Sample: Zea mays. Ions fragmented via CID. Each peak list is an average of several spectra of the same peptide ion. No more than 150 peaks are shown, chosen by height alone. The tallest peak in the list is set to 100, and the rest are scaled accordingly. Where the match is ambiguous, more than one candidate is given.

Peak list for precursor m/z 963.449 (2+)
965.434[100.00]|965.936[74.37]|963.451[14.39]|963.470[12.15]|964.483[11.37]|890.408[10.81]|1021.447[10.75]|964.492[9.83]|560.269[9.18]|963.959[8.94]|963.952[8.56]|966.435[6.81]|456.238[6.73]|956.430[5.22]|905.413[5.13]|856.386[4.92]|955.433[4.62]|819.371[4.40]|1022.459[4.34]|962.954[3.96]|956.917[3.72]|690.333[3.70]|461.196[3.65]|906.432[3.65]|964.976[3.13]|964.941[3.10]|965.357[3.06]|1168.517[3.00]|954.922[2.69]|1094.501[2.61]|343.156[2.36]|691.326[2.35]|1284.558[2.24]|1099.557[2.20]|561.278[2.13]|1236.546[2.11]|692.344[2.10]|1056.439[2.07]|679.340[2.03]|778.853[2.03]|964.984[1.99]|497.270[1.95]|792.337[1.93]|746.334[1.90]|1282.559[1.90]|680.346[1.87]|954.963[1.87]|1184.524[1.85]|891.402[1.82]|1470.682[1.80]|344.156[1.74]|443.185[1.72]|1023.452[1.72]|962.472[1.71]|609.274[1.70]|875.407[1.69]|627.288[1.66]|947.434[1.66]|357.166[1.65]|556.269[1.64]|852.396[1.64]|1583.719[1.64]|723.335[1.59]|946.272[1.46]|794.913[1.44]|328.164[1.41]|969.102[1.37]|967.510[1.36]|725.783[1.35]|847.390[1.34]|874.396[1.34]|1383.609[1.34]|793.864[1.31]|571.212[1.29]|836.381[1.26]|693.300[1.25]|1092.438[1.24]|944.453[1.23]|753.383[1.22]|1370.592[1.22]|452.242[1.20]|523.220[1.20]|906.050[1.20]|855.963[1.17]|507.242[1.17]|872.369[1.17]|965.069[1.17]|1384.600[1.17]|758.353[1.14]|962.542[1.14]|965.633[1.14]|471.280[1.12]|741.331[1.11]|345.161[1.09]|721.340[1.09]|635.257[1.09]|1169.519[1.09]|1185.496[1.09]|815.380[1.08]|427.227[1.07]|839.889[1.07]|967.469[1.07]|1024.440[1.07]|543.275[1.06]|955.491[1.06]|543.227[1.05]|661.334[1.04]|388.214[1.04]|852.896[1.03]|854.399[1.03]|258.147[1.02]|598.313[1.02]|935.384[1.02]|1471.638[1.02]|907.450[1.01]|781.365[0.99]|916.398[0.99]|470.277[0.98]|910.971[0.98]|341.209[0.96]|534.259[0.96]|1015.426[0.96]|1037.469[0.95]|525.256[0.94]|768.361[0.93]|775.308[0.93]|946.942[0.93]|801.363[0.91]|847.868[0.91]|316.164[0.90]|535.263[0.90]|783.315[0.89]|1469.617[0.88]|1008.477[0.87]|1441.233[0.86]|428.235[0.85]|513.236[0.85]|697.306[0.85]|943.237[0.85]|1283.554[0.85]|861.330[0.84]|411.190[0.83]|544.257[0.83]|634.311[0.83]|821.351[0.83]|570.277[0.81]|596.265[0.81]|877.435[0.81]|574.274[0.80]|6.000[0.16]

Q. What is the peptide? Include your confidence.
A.
1. VDQLSTNFMAEEADSLR (confident)

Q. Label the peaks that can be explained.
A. {"690.333": "y6", "819.371": "y7", "890.408": "y8", "1021.447": "y9", "1168.517": "y10", "1282.559": "y11", "1383.609": "y12", "1583.719": "y14", "856.386": "y15 2+", "343.156": "b3", "456.238": "b4", "543.275": "b5", "758.353": "b7", "905.413": "b8", "1236.546": "b11", "544.257": "y5-NH3", "801.363": "y7-H2O", "847.390": "y15-H2O 2+", "847.868": "y15-NH3 2+", "525.256": "b5-H2O", "627.288": "b6-NH3", "741.331": "b7-NH3", "877.435": "a8", "954.922": "p-NH3 2+", "357.166": "int. DQL", "691.326": "y6 iso1", "891.402": "y8 iso1", "906.432": "b8 iso1", "907.450": "b8 iso2", "955.433": "p-NH3 2+ iso1", "1022.459": "y9 iso1", "1023.452": "y9 iso2", "1024.440": "y9 iso3", "1169.519": "y10 iso1", "1283.554": "y11 iso1", "1384.600": "y12 iso1"}

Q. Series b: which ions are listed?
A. b3, b4, b5, b7, b8 and b11.

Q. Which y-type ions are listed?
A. y6, y7, y8, y9, y10, y11, y12, y14 and y15.